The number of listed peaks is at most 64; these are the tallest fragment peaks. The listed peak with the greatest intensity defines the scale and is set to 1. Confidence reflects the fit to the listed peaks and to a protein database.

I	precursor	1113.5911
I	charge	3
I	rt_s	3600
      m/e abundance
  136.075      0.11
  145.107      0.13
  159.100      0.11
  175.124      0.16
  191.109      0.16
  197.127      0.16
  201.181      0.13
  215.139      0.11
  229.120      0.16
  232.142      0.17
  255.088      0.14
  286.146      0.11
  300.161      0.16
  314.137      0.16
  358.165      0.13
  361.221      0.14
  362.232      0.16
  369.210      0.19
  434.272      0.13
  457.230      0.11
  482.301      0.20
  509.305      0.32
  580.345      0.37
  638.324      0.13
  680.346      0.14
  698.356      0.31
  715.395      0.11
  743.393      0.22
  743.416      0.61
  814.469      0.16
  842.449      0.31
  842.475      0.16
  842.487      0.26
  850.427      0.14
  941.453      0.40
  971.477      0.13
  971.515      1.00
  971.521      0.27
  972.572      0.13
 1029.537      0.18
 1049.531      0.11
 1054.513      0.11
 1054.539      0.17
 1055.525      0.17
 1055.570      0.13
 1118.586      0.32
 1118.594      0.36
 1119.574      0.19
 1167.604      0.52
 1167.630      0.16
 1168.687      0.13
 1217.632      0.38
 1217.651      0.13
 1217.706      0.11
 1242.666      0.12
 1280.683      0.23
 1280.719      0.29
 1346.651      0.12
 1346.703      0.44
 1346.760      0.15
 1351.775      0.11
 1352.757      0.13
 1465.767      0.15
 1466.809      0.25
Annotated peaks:
ion	m/z
y_2	232.142
y_6	698.356
y_8	941.453
y_9	1054.539
y_10	1167.604
y_11	1280.683
y_13	1465.767
b_1	362.232
b_2	509.305
b_3	580.345
b_4	743.393
b_5	842.475
b_6	971.515
b_7	1118.586
b_8	1217.651
b_9	1346.703
y_6-H2O	680.346
VEID internal	457.230
Imm-Y	136.075
Candidate sequences:
#1 (+304.21)-GFAYVEFVEIDAVQNALLLNESELHGR as its M+1 isotope, probable, 90%
Elemental formula: C144[13C]7H233N38[15N]O46 | Monoisotopic mass: 3336.7297 Da | Share of listed intensity explained: 41% | Backbone bonds with an ion: 16 of 26 | Neutral mass: 3337.751 Da (M+1 peak)

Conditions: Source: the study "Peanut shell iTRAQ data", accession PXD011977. Species: Arachis hypogaea. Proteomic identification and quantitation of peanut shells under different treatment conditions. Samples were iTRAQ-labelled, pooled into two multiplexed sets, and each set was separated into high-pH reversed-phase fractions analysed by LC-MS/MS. Sample details: run type: fraction series; material: shell; extract: high-pH reversed-phase peptide fraction; itraq channels: mixed treatment conditions. Digestion protease: trypsin. The instrument in this experiment was TripleTOF 5600.